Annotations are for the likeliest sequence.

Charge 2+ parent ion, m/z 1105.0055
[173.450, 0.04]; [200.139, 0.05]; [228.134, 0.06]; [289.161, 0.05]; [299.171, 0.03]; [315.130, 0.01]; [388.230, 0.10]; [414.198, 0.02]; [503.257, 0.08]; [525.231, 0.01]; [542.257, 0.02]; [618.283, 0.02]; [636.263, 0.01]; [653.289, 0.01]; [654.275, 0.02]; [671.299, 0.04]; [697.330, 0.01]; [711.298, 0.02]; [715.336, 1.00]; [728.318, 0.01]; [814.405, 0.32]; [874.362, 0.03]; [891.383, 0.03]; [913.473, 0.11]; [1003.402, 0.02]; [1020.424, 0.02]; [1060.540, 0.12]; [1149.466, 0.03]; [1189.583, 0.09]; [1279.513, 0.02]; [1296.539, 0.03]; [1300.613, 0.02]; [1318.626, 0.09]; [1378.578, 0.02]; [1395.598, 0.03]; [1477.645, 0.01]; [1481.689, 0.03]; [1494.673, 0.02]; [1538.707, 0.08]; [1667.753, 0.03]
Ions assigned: 289.161: y3 | 388.230: y4 | 503.257: y5 | 618.283: y6 | 715.336: y7 | 814.405: y8 | 913.473: y9 | 1060.540: y10 | 1189.583: y11 | 1318.626: y12 | 1481.689: y13 | 1538.707: y14 | 1667.753: y15 | 228.134: b2 | 299.171: b3 | 414.198: b4 | 542.257: b5 | 671.299: b6 | 728.318: b7 | 891.383: b8 | 1020.424: b9 | 1149.466: b10 | 1296.539: b11 | 1395.598: b12 | 1494.673: b13 | 697.330: y7-H2O | 1300.613: y12-H2O | 525.231: b5-NH3 | 653.289: b6-H2O | 654.275: b6-NH3 | 711.298: b7-NH3 | 874.362: b8-NH3 | 1003.402: b9-NH3 | 1279.513: b11-NH3 | 1378.578: b12-NH3 | 1477.645: b13-NH3 | 200.139: a2 | 315.130: internal ADQ
Proposed sequence: NLADQEGYEEFVVPDDVGGR (secure, 99%)
Molecular formula: C95H141N25O36
Calculated mass: 2207.9971 Da
Mass error: -0.3 ppm
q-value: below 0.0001
Protein match: Glucose-6-phosphate isomerase (pgi, C0CUR2)
Organism: [Clostridium] asparagiforme
Measured neutral mass: 2207.996 Da

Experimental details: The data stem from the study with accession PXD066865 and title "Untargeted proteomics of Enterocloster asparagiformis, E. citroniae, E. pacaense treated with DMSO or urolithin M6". Recorded for this sample: material: cell lysate; treatment: vehicle (DMSO); time: 4 h. Digestion was done with trypsin. Instrument | Orbitrap Fusion.